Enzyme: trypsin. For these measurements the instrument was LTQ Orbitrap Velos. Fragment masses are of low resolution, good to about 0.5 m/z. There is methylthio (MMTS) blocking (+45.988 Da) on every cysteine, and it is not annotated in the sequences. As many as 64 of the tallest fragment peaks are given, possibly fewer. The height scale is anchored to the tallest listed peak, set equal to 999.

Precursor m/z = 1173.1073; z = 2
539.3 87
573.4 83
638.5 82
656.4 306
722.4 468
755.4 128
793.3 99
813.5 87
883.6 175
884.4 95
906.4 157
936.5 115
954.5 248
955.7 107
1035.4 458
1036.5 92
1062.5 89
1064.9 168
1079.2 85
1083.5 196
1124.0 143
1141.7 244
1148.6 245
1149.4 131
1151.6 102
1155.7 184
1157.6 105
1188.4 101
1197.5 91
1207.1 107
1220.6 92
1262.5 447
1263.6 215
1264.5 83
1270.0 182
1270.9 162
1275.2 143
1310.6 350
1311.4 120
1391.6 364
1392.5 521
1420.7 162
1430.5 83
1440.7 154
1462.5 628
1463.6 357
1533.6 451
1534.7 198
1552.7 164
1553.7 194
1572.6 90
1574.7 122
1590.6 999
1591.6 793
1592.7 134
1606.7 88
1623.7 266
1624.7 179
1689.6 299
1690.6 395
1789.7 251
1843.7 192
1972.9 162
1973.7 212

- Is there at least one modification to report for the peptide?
  Nope.

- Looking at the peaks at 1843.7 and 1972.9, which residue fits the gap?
  Subtraction gives 129.2, which matches the residue mass of glutamate (E) (129.0).

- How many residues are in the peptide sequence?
  The peptide is 22 residues long.

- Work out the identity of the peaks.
  573.4 y5; 722.4 y6; 793.3 y7; 906.4 y8; 1035.4 y9; 1148.6 y10; 1262.5 y11; 1391.6 y12; 1462.5 y13; 1533.6 y14; 1590.6 y15; 1689.6 y16; 656.4 b6; 755.4 b7; 883.6 b9; 954.5 b10; 1083.5 b11; 1197.5 b12; 1310.6 b13; 1552.7 b15; 1623.7 b16; 1843.7 b18; 1972.9 b19; 1572.6 y15-H2O; 539.3 b5-H2O; 936.5 b10-H2O; 1606.7 b16-NH3; 884.4 b9 iso1; 955.7 b10 iso1; 1036.5 y9 iso1; 1263.6 y11 iso1; 1311.4 b13 iso1; 1463.6 y13 iso1; 1553.7 b15 iso1; 1591.6 y15 iso1; 1624.7 b16 iso1; 1973.7 b19 iso1

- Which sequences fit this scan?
  1. SDQILVVGAAENIELACAEILK | secure, 99%

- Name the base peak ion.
  The m/z 1590.6 peak is y15, meaning the last 15 residues (GAAENIELACAEILK), charge 1+.

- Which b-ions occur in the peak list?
  b6, b7, b9, b10, b11, b12, b13, b15, b16, b18 and b19.

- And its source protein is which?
  K Homology domain-containing protein (BEMITA_LOCUS978, A0A9P0EW62), residues 165 to 186.